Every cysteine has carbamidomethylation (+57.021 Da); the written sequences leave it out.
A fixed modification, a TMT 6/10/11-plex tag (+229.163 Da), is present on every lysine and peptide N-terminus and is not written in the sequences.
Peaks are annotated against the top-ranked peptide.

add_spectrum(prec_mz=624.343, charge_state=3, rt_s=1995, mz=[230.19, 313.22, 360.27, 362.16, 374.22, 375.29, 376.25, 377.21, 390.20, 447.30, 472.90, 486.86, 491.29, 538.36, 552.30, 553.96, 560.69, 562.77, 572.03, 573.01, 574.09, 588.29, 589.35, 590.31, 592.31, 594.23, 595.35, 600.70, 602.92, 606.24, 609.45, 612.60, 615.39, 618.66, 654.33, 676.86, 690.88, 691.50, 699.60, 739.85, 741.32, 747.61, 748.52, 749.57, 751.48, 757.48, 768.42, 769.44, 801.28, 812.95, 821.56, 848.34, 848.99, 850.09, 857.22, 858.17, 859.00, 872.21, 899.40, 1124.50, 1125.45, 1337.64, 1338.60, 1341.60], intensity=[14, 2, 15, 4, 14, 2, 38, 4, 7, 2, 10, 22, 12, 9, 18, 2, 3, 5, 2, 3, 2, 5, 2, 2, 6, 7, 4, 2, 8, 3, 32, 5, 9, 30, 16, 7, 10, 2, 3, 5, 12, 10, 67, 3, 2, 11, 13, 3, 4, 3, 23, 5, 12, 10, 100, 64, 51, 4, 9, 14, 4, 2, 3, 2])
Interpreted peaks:
376.25 y(1)
491.29 y(2)
654.33 y(3)
768.42 y(4)
899.40 y(5)
1124.50 y(7)
562.77 y(7)++
741.32 y(8)++
390.20 b(1)
374.22 b(2)++
486.86 b(4)++
552.30 b(5)++
609.45 b(6)++
690.88 b(7)++
748.52 b(8)++
362.16 a(1)
618.66 precursor-H2O+++
377.21 y(1) iso1
769.44 y(4) iso1
1125.45 y(7) iso1
Best candidate: CKPQMNYDK
Probability: 99%
Elemental formula: C73[13C]12H138N17[15N]3O22S2 | Calculated monoisotopic mass: 1870.0050 Da | Intensity explained: 43% | Precursor neutral mass: 1870.007 Da | Residues whose order the peaks leave open: P3-Q4

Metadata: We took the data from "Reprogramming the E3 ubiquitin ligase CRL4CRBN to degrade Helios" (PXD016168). Species: Homo sapiens. Conditions of this sample: run type: fraction series; strain: Jurkat; material: cells; health: T-cell acute lymphoblastic leukemia cell line; time: 4 hours; tmt channels: vehicle (DMSO) x3, ALV1 1 µM, ALV2 1 µM; fraction: 4. For digestion, trypsin was used. The peptide ions were fragmented by CID; the mass spectrometer was Orbitrap Fusion Lumos. MS2 resolution: low (0.5 m/z tolerance).